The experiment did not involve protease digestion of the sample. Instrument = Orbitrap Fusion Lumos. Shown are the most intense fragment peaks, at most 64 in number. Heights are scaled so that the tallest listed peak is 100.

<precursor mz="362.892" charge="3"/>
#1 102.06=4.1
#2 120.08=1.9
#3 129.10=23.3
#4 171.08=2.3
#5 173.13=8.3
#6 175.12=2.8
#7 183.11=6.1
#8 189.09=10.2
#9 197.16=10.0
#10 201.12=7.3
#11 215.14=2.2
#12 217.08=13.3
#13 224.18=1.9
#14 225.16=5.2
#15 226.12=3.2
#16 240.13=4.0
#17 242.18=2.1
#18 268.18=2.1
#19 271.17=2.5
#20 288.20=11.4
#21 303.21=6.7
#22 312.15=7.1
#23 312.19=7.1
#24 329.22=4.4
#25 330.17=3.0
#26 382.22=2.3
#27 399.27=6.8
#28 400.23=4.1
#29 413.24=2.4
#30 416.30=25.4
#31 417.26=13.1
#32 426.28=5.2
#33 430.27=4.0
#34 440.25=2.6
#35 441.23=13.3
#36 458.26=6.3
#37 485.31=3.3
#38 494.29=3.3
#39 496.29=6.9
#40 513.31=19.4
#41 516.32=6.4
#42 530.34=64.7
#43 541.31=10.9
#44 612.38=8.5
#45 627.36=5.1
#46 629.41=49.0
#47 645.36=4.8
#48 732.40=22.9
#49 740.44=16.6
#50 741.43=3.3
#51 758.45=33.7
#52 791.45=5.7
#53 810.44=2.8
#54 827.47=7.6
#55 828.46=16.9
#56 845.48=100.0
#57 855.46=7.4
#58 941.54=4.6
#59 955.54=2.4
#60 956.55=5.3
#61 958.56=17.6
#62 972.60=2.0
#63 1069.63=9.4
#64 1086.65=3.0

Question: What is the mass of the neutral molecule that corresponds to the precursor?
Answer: It is 1085.654 Da, since (m/z − 1.00728) × 3 gives that value.

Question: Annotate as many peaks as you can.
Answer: 288.20 -> y2, 416.30 -> y3, 530.34 -> y4, 629.41 -> y5, 758.45 -> y6, 845.48 -> y7, 958.56 -> y8, 242.18 -> b2, 329.22 -> b3, 458.26 -> b4, 271.17 -> y2-NH3, 399.27 -> y3-NH3, 513.31 -> y4-NH3, 612.38 -> y5-NH3, 740.44 -> y6-H2O, 741.43 -> y6-NH3, 827.47 -> y7-H2O, 828.46 -> y7-NH3, 941.54 -> y8-NH3, 224.18 -> b2-H2O, 225.16 -> b2-NH3, 312.19 -> b3-NH3, 440.25 -> b4-H2O, 441.23 -> b4-NH3, 430.27 -> a4, 1086.65 -> precursor, 173.13 -> LS-CO internal, 183.11 -> LS-H2O internal, 189.09 -> SE-CO internal, 201.12 -> LS internal, 217.08 -> SE internal, 312.15 -> LSE-H2O internal, 330.17 -> LSE internal, 102.06 -> immonium E

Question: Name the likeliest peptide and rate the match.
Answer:
1) KLSEVNKRL [99%]